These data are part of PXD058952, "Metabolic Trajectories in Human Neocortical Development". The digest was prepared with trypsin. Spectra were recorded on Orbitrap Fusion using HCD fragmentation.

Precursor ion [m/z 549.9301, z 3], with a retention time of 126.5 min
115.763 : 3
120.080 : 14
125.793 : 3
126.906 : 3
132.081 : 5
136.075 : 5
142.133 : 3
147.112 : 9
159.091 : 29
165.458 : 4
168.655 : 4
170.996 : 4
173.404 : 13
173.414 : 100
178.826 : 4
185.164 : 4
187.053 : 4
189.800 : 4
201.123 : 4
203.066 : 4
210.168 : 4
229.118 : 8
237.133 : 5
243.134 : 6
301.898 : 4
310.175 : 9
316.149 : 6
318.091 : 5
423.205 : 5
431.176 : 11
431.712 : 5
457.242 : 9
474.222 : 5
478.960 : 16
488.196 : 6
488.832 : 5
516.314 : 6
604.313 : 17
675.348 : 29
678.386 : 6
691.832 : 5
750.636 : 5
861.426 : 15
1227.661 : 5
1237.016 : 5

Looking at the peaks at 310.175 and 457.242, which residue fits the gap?
Delta = 147.067; match: phenylalanine (F) (residue mass 147.068).

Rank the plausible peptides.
{"IDSDLGDAWAFFYK": "near certain, 99%"}

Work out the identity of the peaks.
{"147.112": "y1", "310.175": "y2", "457.242": "y3", "604.313": "y4", "675.348": "y5", "861.426": "y6", "229.118": "b2", "316.149": "b3", "431.176": "b4", "201.123": "a2", "318.091": "int. DSD", "120.080": "imm(F)", "136.075": "imm(Y)", "159.091": "imm(W)"}

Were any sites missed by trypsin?
Count: 0.